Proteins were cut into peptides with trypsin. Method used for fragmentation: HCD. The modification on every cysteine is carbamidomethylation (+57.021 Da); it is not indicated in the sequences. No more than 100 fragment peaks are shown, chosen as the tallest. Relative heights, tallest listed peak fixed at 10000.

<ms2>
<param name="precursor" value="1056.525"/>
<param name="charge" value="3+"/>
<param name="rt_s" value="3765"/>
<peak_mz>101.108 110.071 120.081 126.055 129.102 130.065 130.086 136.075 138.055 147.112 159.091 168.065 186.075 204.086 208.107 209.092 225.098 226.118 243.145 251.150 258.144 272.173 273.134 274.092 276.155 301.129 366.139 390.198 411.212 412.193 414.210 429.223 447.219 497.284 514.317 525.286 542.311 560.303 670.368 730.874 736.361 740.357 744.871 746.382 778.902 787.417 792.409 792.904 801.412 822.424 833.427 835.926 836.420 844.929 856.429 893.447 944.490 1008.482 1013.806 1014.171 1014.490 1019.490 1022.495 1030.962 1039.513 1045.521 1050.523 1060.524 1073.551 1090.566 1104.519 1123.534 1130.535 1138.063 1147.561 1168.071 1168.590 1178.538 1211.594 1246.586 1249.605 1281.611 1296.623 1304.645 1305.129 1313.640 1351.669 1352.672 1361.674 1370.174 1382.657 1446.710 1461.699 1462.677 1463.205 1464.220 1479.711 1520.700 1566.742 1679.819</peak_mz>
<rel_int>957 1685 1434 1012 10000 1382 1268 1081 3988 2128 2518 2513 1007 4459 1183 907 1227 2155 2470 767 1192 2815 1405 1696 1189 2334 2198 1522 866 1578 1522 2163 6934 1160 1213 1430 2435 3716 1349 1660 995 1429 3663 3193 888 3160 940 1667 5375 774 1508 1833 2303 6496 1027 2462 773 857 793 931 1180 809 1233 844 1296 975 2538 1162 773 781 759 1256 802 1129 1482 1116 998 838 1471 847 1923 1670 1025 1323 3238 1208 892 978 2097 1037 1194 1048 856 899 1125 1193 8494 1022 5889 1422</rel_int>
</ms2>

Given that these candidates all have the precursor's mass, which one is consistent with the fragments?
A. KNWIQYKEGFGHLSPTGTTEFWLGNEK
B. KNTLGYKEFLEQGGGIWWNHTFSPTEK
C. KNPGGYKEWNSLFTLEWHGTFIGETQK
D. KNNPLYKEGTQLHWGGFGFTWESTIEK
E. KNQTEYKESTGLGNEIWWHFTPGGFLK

KNWIQYKEGFGHLSPTGTTEFWLGNEK, option A. Count of matched b and y ions: 36 for A, 7 for B, 6 for C, 6 for D and 4 for E.

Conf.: 0.99
Matched peaks:
ion	m/z
y1	147.112
y2	276.155
y3	390.198
y4	447.219
y5	560.303
y6	746.382
y7	893.447
y8	1022.495
y9	1123.534
y11	1281.611
y12	1382.657
y13	1479.711
y13^2+	740.357
y14	1566.742
y15	1679.819
y19^2+	1039.513
y21^2+	1168.071
y22^2+	1249.605
y23^2+	1313.640
y24^2+	1370.174
y25^2+	1463.205
b2	243.145
b3	429.223
b4	542.311
b5	670.368
b6	833.427
b8	1090.566
b11	1351.669
b12^2+	744.871
b13^2+	801.412
b14^2+	844.929
b19^2+	1073.551
b20^2+	1138.063
b21^2+	1211.594
b22^2+	1304.645
b25^2+	1446.710
y1-18	129.102
y1-17	130.086
y2-18	258.144
y13-18	1461.699
y13-17	1462.677
y23-17^2+	1305.129
y24-17^2+	1361.674
b2-17	226.118
b3-18	411.212
b3-17	412.193
b4-17	525.286
b7-17	944.490
b12-17^2+	736.361
b13-18^2+	792.409
b13-17^2+	792.904
b14-18^2+	835.926
b14-17^2+	836.420
b18-17^2+	1014.490
b23-17^2+	1352.672
a1	101.108
a4	514.317
parent-18^3+	1050.523
internal-HL	251.150
internal-NW-28	273.134
internal-NW	301.129
internal-NWI	414.210
imm H	110.071
imm F	120.081
imm Y	136.075
imm W	159.091